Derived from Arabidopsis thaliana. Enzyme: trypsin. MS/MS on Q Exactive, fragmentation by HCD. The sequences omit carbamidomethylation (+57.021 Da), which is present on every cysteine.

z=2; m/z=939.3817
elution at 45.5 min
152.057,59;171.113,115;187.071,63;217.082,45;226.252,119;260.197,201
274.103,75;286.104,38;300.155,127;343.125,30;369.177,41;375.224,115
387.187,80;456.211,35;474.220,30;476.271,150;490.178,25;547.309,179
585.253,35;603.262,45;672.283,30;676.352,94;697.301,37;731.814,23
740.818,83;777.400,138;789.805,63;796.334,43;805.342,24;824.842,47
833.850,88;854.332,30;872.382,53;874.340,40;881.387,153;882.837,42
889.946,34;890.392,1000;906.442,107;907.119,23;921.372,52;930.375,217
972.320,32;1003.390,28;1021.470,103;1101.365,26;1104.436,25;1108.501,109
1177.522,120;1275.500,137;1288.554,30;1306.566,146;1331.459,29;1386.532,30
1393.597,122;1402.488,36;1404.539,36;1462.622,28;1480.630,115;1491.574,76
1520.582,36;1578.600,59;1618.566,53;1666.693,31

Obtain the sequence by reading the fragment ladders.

The neutral mass calculated from the precursor m/z 939.3817 and charge 2+ is 1876.749 Da.

y series, C-terminal residue first, counted from water plus a proton (19.018):
y2 260.197: +241.179 = perhaps K + L/I (order unknown)
y3 375.224: +115.027 = D
y4 476.271: +101.047 = T
y5 547.309: +71.038 = A
y6 676.352: +129.043 = E
y7 777.400: +101.048 = T
y8 906.442: +129.042 = E
y9 1021.470: +115.028 = D
y10 1108.501: +87.031 = S
y11 1275.500: +166.999 = S(+79.97)
y12 1404.539: +129.039 = E
y13 1491.574: +87.035 = S
y14 1578.600: +87.026 = S
Difference between MH+ and the last y ion: 299.16 = perhaps L/I + W (order unknown)

The b series goes from the N-terminus, and its starting value is a proton (1.007):
b2 171.113: +170.106 = perhaps A + V, or G + L/I (order unknown)
b3 300.155: +129.042 = E
b4 387.187: +87.032 = S
b5 474.220: +87.033 = S
b6 603.262: +129.042 = E
b? 972.320: +369.058 = residues left unassigned
b? 1101.365: +129.045 = E
b? 1331.459: +230.094 = perhaps E + T, or M + V (order unknown)
b? 1402.488: +71.029 = A
b? 1618.566: +216.078 = perhaps D + T, or E + S (order unknown)
End of the b ladder to MH+ - H2O: 241.18 = perhaps K + L/I (order unknown)

Sequence with mass gaps: (170.106 Da)ESSES(+79.97)SDETEATD(241.179 Da).

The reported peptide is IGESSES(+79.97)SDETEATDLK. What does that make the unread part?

Gap 170.106 -> IG (170.106)
Gap 241.179 -> LK (241.179)
Total: 1876.746 Da calculated, 1876.749 Da from the precursor.

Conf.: fairly high, 95%
Fragment annotation: y2 at 260.197 | y3 at 375.224 | y4 at 476.271 | y5 at 547.309 | y6 at 676.352 | y7 at 777.400 | y8 at 906.442 | y9 at 1021.470 | y10 at 1108.501 | y11 at 1275.500 | y12 at 1404.539 | y13 at 1491.574 | y14 at 1578.600 | y14++ at 789.805 | y15++ at 854.332 | y16++ at 882.837 | b2 at 171.113 | b3 at 300.155 | b4 at 387.187 | b5 at 474.220 | b6 at 603.262 | b9 at 972.320 | b10 at 1101.365 | b12 at 1331.459 | b13 at 1402.488 | b15 at 1618.566 | y11-H3PO4 at 1177.522 | y12-H3PO4 at 1306.566 | y12-H2O at 1386.532 | y13-H3PO4 at 1393.597 | y13-H3PO4++ at 697.301 | y14-H3PO4 at 1480.630 | y14-H3PO4++ at 740.818 | y15-H3PO4++ at 805.342 | y16-H3PO4 at 1666.693 | y16-H3PO4++ at 833.850 | b4-H2O at 369.177 | b5-H2O at 456.211 | b6-H2O at 585.253 | b7-H3PO4 at 672.283 | b9-H3PO4 at 874.340 | b10-H3PO4 at 1003.390 | b11-H3PO4 at 1104.436 | b15-H3PO4 at 1520.582 | prec-H3PO4++ at 890.392 | prec-H2O++ at 930.375 | GE internal at 187.071 | ES internal at 217.082 | GES internal at 274.103